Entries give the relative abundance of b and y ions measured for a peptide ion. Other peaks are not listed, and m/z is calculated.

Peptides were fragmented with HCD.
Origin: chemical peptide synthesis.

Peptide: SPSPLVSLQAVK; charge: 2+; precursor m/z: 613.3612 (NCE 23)
m/z: 185.092 | I: 400 <b2>
m/z: 272.124 | I: 400 <b3>
m/z: 477.803 | I: 700 <y9²⁺>
m/z: 521.319 | I: 1000 <y10²⁺>
m/z: 569.845 | I: 300 <y11²⁺>
m/z: 581.329 | I: 200 <b6>
m/z: 645.393 | I: 400 <y6>
m/z: 744.461 | I: 200 <y7>
m/z: 954.598 | I: 800 <y9>
m/z: 1041.630 | I: 300 <y10>

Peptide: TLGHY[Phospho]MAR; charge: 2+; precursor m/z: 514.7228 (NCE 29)
m/z: 175.119 | I: 80 <y1>
m/z: 215.139 | I: 110 <b2>
m/z: 246.156 | I: 10 <y2>
m/z: 272.160 | I: 20 <b3>
m/z: 377.197 | I: 40 <y3>
m/z: 379.146 | I: 310 <y5²⁺>
m/z: 407.657 | I: 1000 <y6²⁺>
m/z: 409.219 | I: 30 <b4>
m/z: 464.199 | I: 250 <y7²⁺>
m/z: 620.226 | I: 260 <y4>
m/z: 757.285 | I: 100 <y5>
m/z: 783.290 | I: 30 <b6>
m/z: 814.307 | I: 730 <y6>
m/z: 854.327 | I: 20 <b7>
m/z: 927.391 | I: 20 <y7>

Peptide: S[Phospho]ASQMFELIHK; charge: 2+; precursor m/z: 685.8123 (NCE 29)
m/z: 147.113 | I: 420 <y1>
m/z: 239.043 | I: 100 <b2>
m/z: 284.172 | I: 850 <y2>
m/z: 397.256 | I: 250 <y3>
m/z: 510.340 | I: 310 <y4>
m/z: 523.279 | I: 270 <y8²⁺>
m/z: 566.795 | I: 280 <y9²⁺>
m/z: 639.382 | I: 330 <y5>
m/z: 786.451 | I: 900 <y6>
m/z: 917.491 | I: 1000 <y7>
m/z: 1045.550 | I: 330 <y8>

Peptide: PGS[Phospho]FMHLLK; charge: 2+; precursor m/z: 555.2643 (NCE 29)
m/z: 147.113 | I: 1000 <y1>
m/z: 155.081 | I: 460 <b2>
m/z: 260.197 | I: 940 <y2>
m/z: 322.080 | I: 290 <b3>
m/z: 369.127 | I: 650 <b6²⁺>
m/z: 373.281 | I: 410 <y3>
m/z: 425.669 | I: 650 <b7²⁺>
m/z: 478.227 | I: 70 <y7²⁺>
m/z: 482.212 | I: 130 <b8²⁺>
m/z: 510.340 | I: 470 <y4>
m/z: 600.189 | I: 70 <b5>
m/z: 641.380 | I: 340 <y5>
m/z: 737.248 | I: 440 <b6>
m/z: 788.449 | I: 420 <y6>
m/z: 850.332 | I: 300 <b7>
m/z: 955.447 | I: 180 <y7>
m/z: 963.416 | I: 350 <b8>
m/z: 1012.469 | I: 280 <y8>

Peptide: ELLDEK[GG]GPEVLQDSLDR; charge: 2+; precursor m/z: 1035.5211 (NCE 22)
m/z: 175.119 | I: 120 <y1>
m/z: 243.134 | I: 80 <b2>
m/z: 290.146 | I: 60 <y2>
m/z: 403.230 | I: 20 <y3>
m/z: 471.245 | I: 70 <b4>
m/z: 490.262 | I: 200 <y4>
m/z: 600.288 | I: 160 <b5>
m/z: 605.289 | I: 180 <y5>
m/z: 733.348 | I: 200 <y6>
m/z: 735.881 | I: 120 <y12²⁺>
m/z: 800.402 | I: 330 <y13²⁺>
m/z: 842.425 | I: 550 <b6>
m/z: 846.432 | I: 390 <y7>
m/z: 857.916 | I: 470 <y14²⁺>
m/z: 899.447 | I: 190 <b7>
m/z: 914.458 | I: 390 <y15²⁺>
m/z: 945.500 | I: 80 <y8>
m/z: 971.000 | I: 80 <y16²⁺>
m/z: 1125.542 | I: 60 <b9>
m/z: 1171.595 | I: 400 <y10>
m/z: 1224.611 | I: 210 <b10>
m/z: 1228.617 | I: 1000 <y11>
m/z: 1337.695 | I: 90 <b11>
m/z: 1465.753 | I: 60 <b12>
m/z: 1470.755 | I: 150 <y12>
m/z: 1580.780 | I: 110 <b13>
m/z: 1599.797 | I: 40 <y13>
m/z: 1714.824 | I: 40 <y14>
m/z: 1895.923 | I: 50 <b16>

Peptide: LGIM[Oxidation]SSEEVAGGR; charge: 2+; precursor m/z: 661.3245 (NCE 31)
m/z: 171.113 | I: 90 <b2>
m/z: 175.119 | I: 30 <y1>
m/z: 232.140 | I: 30 <y2>
m/z: 284.197 | I: 190 <b3>
m/z: 289.162 | I: 170 <y3>
m/z: 360.199 | I: 280 <y4>
m/z: 431.232 | I: 120 <b4>
m/z: 459.267 | I: 170 <y5>
m/z: 518.264 | I: 20 <b5>
m/z: 519.730 | I: 190 <y10²⁺>
m/z: 576.272 | I: 80 <y11²⁺>
m/z: 588.310 | I: 210 <y6>
m/z: 604.782 | I: 20 <y12²⁺>
m/z: 717.353 | I: 250 <y7>
m/z: 804.385 | I: 440 <y8>
m/z: 863.382 | I: 10 <b8>
m/z: 891.417 | I: 1000 <y9>
m/z: 1038.452 | I: 390 <y10>
m/z: 1151.536 | I: 10 <y11>
m/z: 1208.558 | I: 80 <y12>

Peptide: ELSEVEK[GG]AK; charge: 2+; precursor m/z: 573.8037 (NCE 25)
m/z: 147.113 | I: 100 <y1>
m/z: 218.150 | I: 140 <y2>
m/z: 243.134 | I: 370 <b2>
m/z: 330.166 | I: 60 <b3>
m/z: 344.703 | I: 20 <y5²⁺>
m/z: 409.224 | I: 30 <y6²⁺>
m/z: 452.740 | I: 380 <y7²⁺>
m/z: 459.209 | I: 80 <b4>
m/z: 460.288 | I: 230 <y3>
m/z: 509.282 | I: 100 <y8²⁺>
m/z: 558.277 | I: 60 <b5>
m/z: 589.330 | I: 850 <y4>
m/z: 687.320 | I: 30 <b6>
m/z: 688.399 | I: 610 <y5>
m/z: 817.441 | I: 260 <y6>
m/z: 904.473 | I: 1000 <y7>
m/z: 929.457 | I: 30 <b7>
m/z: 1000.495 | I: 30 <b8>
m/z: 1017.557 | I: 10 <y8>

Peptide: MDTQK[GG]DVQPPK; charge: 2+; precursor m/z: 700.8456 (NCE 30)
m/z: 147.113 | I: 40 <y1>
m/z: 244.166 | I: 150 <y2>
m/z: 247.075 | I: 90 <b2>
m/z: 341.218 | I: 1000 <y3>
m/z: 348.122 | I: 30 <b3>
m/z: 469.277 | I: 40 <y4>
m/z: 476.181 | I: 20 <b4>
m/z: 527.288 | I: 30 <y8²⁺>
m/z: 568.345 | I: 30 <y5>
m/z: 577.812 | I: 170 <y9²⁺>
m/z: 635.325 | I: 40 <y10²⁺>
m/z: 683.372 | I: 160 <y6>
m/z: 718.319 | I: 50 <b5>
m/z: 833.346 | I: 40 <b6>
m/z: 925.510 | I: 190 <y7>
m/z: 932.414 | I: 60 <b7>
m/z: 1053.569 | I: 40 <y8>
m/z: 1060.473 | I: 130 <b8>
m/z: 1154.616 | I: 40 <y9>
m/z: 1157.526 | I: 20 <b9>
m/z: 1269.643 | I: 20 <y10>

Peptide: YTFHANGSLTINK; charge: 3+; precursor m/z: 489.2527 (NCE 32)
m/z: 147.113 | I: 260 <y1>
m/z: 238.147 | I: 30 <y4²⁺>
m/z: 261.156 | I: 1000 <y2>
m/z: 265.118 | I: 140 <b2>
m/z: 275.126 | I: 40 <b4²⁺>
m/z: 294.689 | I: 20 <y5²⁺>
m/z: 374.240 | I: 330 <y3>
m/z: 439.693 | I: 30 <b8²⁺>
m/z: 475.287 | I: 720 <y4>
m/z: 527.786 | I: 570 <y10²⁺>
m/z: 549.246 | I: 110 <b4>
m/z: 588.372 | I: 230 <y5>
m/z: 601.320 | I: 180 <y11²⁺>
m/z: 620.283 | I: 90 <b5>
m/z: 651.844 | I: 280 <y12²⁺>
m/z: 675.404 | I: 70 <y6>
m/z: 732.425 | I: 160 <y7>
m/z: 734.326 | I: 50 <b6>
m/z: 791.347 | I: 110 <b7>
m/z: 846.468 | I: 220 <y8>
m/z: 878.379 | I: 130 <b8>
m/z: 917.505 | I: 450 <y9>
m/z: 991.463 | I: 20 <b9>
m/z: 1054.564 | I: 60 <y10>

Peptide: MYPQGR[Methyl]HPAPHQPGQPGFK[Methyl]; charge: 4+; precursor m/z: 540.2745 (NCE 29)
m/z: 161.128 | I: 10 <y1>
m/z: 295.111 | I: 110 <b2>
m/z: 372.706 | I: 150 <y7²⁺>
m/z: 425.560 | I: 20 <y12³⁺>
m/z: 429.545 | I: 10 <b11³⁺>
m/z: 462.271 | I: 260 <y4>
m/z: 472.231 | I: 100 <b12³⁺>
m/z: 553.791 | I: 170 <y10²⁺>
m/z: 589.645 | I: 20 <y16³⁺>
m/z: 590.330 | I: 60 <y5>
m/z: 621.996 | I: 1000 <y17³⁺>
m/z: 637.836 | I: 70 <y12²⁺>
m/z: 643.814 | I: 160 <b11²⁺>
m/z: 647.351 | I: 80 <y6>
m/z: 676.350 | I: 80 <y18³⁺>
m/z: 707.844 | I: 70 <b12²⁺>
m/z: 744.404 | I: 580 <y7>
m/z: 872.462 | I: 40 <y8>
m/z: 884.420 | I: 20 <b7>
m/z: 1052.509 | I: 20 <b9>

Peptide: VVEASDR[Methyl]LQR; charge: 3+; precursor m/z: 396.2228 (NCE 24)
m/z: 175.119 | I: 20 <y1>
m/z: 199.144 | I: 70 <b2>
m/z: 293.693 | I: 40 <y4²⁺>
m/z: 394.722 | I: 20 <y6²⁺>
m/z: 430.241 | I: 130 <y7²⁺>
m/z: 486.256 | I: 50 <b5>
m/z: 494.762 | I: 1000 <y8²⁺>
m/z: 544.296 | I: 370 <y9²⁺>